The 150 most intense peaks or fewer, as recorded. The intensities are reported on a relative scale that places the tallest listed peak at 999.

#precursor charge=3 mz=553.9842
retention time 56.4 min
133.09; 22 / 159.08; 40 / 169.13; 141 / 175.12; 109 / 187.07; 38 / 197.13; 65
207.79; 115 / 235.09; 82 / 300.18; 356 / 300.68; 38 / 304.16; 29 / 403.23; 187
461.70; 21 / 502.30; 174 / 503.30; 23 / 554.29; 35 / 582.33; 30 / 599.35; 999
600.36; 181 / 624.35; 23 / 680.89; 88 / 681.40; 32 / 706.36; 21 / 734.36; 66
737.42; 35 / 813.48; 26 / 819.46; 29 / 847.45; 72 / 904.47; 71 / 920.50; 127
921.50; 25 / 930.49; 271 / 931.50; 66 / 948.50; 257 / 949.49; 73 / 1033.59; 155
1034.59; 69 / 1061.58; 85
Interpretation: DALLEGLLTIPVVER + a sodium ion in place of a proton (+21.982 Da) (site open) (90%)
Protein: Malate synthase G (glcB, A0AB73G1G5)
Protein positions: 568-582
Precursor neutral mass: 1658.931 Da
Assignments:
159.08,a2
169.13,internal PV-CO
175.12,y1
187.07,b2
197.13,internal PV
300.18,y5++
300.68,y5++ isotope
304.16,y2
403.23,y3
502.30,y4
503.30,y4 isotope
582.33,y5-NH3
599.35,y5
600.36,y5 isotope
624.35,y11++
680.89,y12++
734.36,b7
737.42,y13++
813.48,y7
819.46,a8
847.45,b8
920.50,a9
930.49,b9-H2O
931.50,b9-H2O isotope
948.50,b9
1033.59,a10
1034.59,a10 isotope
1061.58,b10

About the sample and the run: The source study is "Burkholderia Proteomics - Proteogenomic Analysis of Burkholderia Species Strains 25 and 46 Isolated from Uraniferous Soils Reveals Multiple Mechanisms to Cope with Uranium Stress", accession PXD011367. Sample species: Burkholderia sp. H5.7(2011). The sample: strain: SRS-46; genome: SAMN08567954; material: cells; treatment: untreated (no uranium); dose: 0 µM uranium; time: 1 day; medium: 4 M medium with 0.04% yeast extract. The peptides result from digestion with trypsin. What were the spectra measured on? Q Exactive.